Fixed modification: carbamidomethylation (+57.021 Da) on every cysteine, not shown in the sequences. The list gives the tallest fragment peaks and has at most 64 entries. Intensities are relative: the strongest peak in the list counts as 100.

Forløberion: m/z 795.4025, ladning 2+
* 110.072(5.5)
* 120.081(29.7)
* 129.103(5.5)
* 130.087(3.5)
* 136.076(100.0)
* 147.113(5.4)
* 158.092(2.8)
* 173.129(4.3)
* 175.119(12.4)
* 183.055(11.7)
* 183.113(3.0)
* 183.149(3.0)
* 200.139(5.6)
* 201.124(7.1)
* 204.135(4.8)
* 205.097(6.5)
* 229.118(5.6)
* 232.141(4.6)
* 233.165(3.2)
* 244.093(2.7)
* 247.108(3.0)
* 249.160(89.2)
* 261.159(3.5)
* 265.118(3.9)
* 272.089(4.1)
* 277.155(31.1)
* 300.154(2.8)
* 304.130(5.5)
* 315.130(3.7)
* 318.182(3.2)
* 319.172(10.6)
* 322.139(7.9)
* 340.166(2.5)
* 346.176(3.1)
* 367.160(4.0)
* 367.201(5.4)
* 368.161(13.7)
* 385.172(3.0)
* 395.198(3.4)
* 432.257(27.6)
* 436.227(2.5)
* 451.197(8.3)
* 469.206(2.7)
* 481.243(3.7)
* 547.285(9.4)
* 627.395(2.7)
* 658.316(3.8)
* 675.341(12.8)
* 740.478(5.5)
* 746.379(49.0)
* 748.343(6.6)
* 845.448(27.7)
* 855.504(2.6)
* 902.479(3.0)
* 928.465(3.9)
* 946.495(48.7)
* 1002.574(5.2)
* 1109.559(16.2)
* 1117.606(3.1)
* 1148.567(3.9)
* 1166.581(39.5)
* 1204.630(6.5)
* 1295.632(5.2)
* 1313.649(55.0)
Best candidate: YIFGYTVAQDISGR [0.99]
Modifications: none
Molecular formula: C73H108N18O22
Monoisotopic mass: 1588.7886 Da
Mass error: +1.2 ppm
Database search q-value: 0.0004
Residues the ladder does not order: Y1-I2
Peaks accounted for:
m/z 175.119: y1
m/z 232.141: y2
m/z 319.172: y3
m/z 432.257: y4
m/z 547.285: y5
m/z 675.341: y6
m/z 746.379: y7
m/z 845.448: y8
m/z 946.495: y9
m/z 1109.559: y10
m/z 1166.581: y11
m/z 1313.649: y12
m/z 277.155: b2
m/z 481.243: b4
m/z 158.092: y1-NH3
m/z 658.316: y6-NH3
m/z 1148.567: y11-H2O
m/z 1295.632: y12-H2O
m/z 249.160: a2
m/z 173.129: int TV-CO
m/z 183.113: int TV-H2O
m/z 201.124: int TV
m/z 205.097: int FG
m/z 229.118: int DI
m/z 233.165: int IF-CO
m/z 244.093: int QD
m/z 247.108: int YT-H2O
m/z 261.159: int IF
m/z 265.118: int YT
m/z 304.130: int GYT-H2O
m/z 315.130: int AQD
m/z 318.182: int IFG
m/z 322.139: int GYT
m/z 368.161: int FGY
m/z 469.206: int FGYT
m/z 120.081: imm F
m/z 136.076: imm Y

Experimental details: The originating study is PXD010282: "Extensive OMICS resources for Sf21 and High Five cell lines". The study's record names Spodoptera frugiperda and Trichoplusia ni. Conditions of this sample: strain: Sf21; material: cells; extract: tryptic peptides, high pH reversed-phase prefractionated; method: MaxQuant Andromeda peak list, HCD FTMS. Proteolytic enzyme: trypsin. Note that fragments of known charge are reported as if singly charged.